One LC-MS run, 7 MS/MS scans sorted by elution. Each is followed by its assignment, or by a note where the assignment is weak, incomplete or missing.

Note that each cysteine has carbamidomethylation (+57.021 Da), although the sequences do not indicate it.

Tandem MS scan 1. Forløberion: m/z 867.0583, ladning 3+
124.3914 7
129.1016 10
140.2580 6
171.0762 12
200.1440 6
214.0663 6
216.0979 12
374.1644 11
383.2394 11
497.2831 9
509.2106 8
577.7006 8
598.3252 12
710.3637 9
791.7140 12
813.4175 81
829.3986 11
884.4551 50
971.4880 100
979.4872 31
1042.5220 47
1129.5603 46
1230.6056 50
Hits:
* ASNTST[+79.9663]PTKGNTETSASASQTNHVK (prob. 0.55)
* ASNTS[+79.9663]TPTKGNTETSASASQTNHVK (prob. 0.20)
* AS[+79.9663]NTSTPTKGNTETSASASQTNHVK (prob. 0.10)
* ASNT[+79.9663]STPTKGNTETSASASQTNHVK (prob. 0.05)
Localization is not certain.
Fragment assignments (first sequence):
- 971.49: y9
- 813.42: y7
- 884.46: y8
- 1230.61: y12
- 1042.52: y10
- 1129.56: y11
- 979.49: y19^2
- 598.33: y5
- 216.10: int(NT)
- 383.24: y3
- 374.16: b4
- 129.10: y1-H2O
- 497.28: y4

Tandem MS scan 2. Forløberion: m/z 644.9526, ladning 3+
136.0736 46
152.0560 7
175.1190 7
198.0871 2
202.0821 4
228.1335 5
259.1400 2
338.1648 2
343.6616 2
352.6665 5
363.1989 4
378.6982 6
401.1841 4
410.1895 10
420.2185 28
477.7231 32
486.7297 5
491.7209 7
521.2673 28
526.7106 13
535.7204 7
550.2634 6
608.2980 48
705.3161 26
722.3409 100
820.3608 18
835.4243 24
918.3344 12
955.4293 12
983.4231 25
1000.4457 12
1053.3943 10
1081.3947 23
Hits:
* QSLTHGS[+79.9663]SGYINSTGSTR (prob. 0.40)
* QSLTHGSS[+79.9663]GYINSTGSTR (prob. 0.25)
* QS[+79.9663]LTHGSSGYINSTGSTR (prob. 0.15)
* QSLT[+79.9663]HGSSGYINSTGSTR (prob. 0.10)
Localization is not certain.
Fragment assignments (first sequence):
- 722.34: y7
- 608.30: y6
- 136.07: Imm-Y
- 420.22: y4
- 521.27: y5
- 705.32: y7-NH3
- 835.42: y8
- 1081.39: b10-NH3
- 918.33: b9-NH3
- 1000.45: b10-H3PO4
- 175.12: y1
- 550.26: b5-NH3
- 352.67: y7-H2O^2
- 228.13: int(IN)
- 363.20: y3
- 202.08: int(NS)
- 259.14: y2-NH3
- 198.09: b2-H2O

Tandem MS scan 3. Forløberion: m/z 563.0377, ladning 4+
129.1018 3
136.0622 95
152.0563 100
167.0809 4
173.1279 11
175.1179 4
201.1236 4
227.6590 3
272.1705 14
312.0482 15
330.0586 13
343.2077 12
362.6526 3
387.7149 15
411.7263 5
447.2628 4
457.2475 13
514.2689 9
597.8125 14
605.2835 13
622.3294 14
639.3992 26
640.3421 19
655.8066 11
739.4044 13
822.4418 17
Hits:
* ESRPGLVTVTSSQST[+79.9663]PAKAPR (prob. 0.45)
* ESRPGLVTVTSSQS[+79.9663]TPAKAPR (prob. 0.20)
* ESRPGLVTVTSS[+79.9663]QSTPAKAPR (prob. 0.15)
* ESRPGLVTVTS[+79.9663]SQSTPAKAPR (prob. 0.10)
Localization is not certain.
Fragment assignments (first sequence):
- 639.40: y6
- 640.34: b6
- 822.44: b8-H2O
- 622.33: b6-H2O
- 272.17: y2
- 605.28: y11^2
- 739.40: b7
- 343.21: y3
- 655.81: y12^2
- 411.73: b8-H2O^2
- 175.12: y1

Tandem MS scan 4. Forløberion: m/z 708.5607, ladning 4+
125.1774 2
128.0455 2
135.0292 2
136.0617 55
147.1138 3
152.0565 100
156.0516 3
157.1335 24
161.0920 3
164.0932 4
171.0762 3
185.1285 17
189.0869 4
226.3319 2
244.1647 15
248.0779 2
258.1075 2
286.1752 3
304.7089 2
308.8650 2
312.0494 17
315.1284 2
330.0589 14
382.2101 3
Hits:
* LATSSASSQSHTFISSVESECHSS[+79.9663]PK (prob. 0.20)
* LATSSASSQSHTFISSVESECHS[+79.9663]SPK (prob. 0.05)
Localization is not certain.
Fragment assignments (first sequence):
- 157.13: a2
- 185.13: b2
- 244.16: y2
- 286.18: b3
- 147.11: y1

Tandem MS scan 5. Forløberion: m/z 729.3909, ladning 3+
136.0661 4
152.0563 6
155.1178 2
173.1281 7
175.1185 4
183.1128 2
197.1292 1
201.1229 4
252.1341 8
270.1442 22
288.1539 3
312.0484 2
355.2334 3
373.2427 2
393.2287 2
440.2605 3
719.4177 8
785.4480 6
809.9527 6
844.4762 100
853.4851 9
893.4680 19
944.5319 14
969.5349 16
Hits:
* ISSLPVSRPIS[+79.9663]PSPSAILER (prob. 0.75)
* ISSLPVS[+79.9663]RPISPSPSAILER (prob. 0.10)
Localization is not certain.
Fragment assignments (first sequence):
- 844.48: y16-H3PO4^2
- 270.14: b3-H2O
- 893.47: y16^2
- 969.53: y9
- 944.53: y18-H3PO4^2
- 173.13: a2
- 785.45: y7
- 175.12: y1
- 201.12: b2
- 440.26: int(PVSR)
- 288.15: b3
- 393.23: y7^2
- 183.11: b2-H2O
- 197.13: int(PV)

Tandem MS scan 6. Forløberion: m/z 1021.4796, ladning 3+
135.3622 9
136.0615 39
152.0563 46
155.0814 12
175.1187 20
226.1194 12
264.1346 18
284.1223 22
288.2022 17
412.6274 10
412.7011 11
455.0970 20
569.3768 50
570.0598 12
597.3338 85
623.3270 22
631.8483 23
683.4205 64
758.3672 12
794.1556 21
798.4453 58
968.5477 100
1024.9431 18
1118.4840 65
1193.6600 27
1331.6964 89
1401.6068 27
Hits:
* [-17.0265]-QPPGTQQSHSSPGEITSS[+79.9663]PQGLDNPALLR (prob. 0.75)
* [-17.0265]-QPPGTQQSHSSPGEITS[+79.9663]SPQGLDNPALLR (prob. 0.05)
* [-17.0265]-QPPGTQQSHSSPGEIT[+79.9663]SSPQGLDNPALLR (prob. 0.05)
Localization is not certain.
Fragment assignments (first sequence):
- 968.55: y9
- 597.33: y11^2
- 1118.48: b11
- 683.42: y6
- 798.45: y7
- 569.38: y5
- 1401.61: b14
- 1193.66: y11
- 631.85: y12-H3PO4^2
- 284.12: int(PGE)
- 175.12: y1
- 288.20: y2
- 226.12: int(PQ)
- 155.08: int(PG)

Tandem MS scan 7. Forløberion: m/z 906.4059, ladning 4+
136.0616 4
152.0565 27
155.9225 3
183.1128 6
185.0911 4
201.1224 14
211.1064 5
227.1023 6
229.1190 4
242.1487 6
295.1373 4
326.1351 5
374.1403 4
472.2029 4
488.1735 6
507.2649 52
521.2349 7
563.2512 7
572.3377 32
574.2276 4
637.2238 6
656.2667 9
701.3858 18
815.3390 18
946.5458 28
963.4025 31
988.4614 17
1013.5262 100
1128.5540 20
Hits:
* EVDPSTGELQS[+79.9663]LQM[+15.9949]PESEGPSSLDPSQEGPTGLK (prob. 0.20)
* EVDPSTGELQSLQM[+15.9949]PES[+79.9663]EGPSSLDPSQEGPTGLK (prob. 0.15)
* EVDPSTGELQSLQM[+15.9949]PESEGPS[+79.9663]SLDPSQEGPTGLK (prob. 0.10)
* EVDPSTGELQSLQM[+15.9949]PESEGPSS[+79.9663]LDPSQEGPTGLK (prob. 0.10)
Localization is not certain.
Fragment assignments (first sequence):
- 1013.53: y10
- 507.26: y10^2
- 572.34: y6
- 1128.55: y11
- 701.39: y7
- 815.34: b8
- 201.12: a2
- 242.15: int(LQ)
- 227.10: int(PE)
- 326.14: b3-H2O
- 211.11: b2-H2O
- 472.20: int(PSTGE)
- 374.14: int(M[+15.9949]PE)
- 185.09: int(PS)
- 229.12: b2

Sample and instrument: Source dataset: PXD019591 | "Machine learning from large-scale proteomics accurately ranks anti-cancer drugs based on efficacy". The origin of the sample is Homo sapiens. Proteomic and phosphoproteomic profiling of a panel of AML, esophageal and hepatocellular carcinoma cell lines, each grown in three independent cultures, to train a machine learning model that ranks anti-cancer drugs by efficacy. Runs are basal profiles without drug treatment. The sample: material: cancer cell line. enzyme=trypsin. Data acquired on Q Exactive Plus.